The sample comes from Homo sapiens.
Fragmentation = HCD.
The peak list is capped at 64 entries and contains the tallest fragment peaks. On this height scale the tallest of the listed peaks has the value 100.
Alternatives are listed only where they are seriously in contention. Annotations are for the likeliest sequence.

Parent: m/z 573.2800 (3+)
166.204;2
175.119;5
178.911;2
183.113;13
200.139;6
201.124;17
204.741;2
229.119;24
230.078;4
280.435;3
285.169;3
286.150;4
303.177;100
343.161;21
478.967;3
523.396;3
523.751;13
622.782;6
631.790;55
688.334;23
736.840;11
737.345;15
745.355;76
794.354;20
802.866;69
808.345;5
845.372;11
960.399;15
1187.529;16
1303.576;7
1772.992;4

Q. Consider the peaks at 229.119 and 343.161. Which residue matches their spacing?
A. A difference of 114.042 is observed; it matches asparagine (N), residue mass 114.043.

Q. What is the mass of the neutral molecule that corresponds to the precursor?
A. Take the m/z, subtract 1.00728, multiply what remains by 3, and you get 1716.818 Da.

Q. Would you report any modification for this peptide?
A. No modification to report.

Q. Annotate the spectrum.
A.
| m/z | ion |
|---|---|
| 175.12 | y1 |
| 303.18 | y2 |
| 523.75 | y9++ |
| 631.79 | y11++ |
| 688.33 | y12++ |
| 745.36 | y13++ |
| 802.87 | y14++ |
| 229.12 | b2 |
| 343.16 | b3 |
| 285.17 | y2-H2O |
| 286.15 | y2-NH3 |
| 622.78 | y11-H2O++ |
| 736.84 | y13-NH3++ |
| 794.35 | y14-NH3++ |
| 201.12 | a2 |
| 230.08 | int(DN) |
| 737.35 | y13-NH3++ 13C |

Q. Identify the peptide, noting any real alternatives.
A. IDNLDTSAANREDQR [90%]

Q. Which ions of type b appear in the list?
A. b2 and b3.

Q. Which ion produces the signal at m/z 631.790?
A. m/z 631.790 = y11++; the last 11 residues (DTSAANREDQR), charge 2+.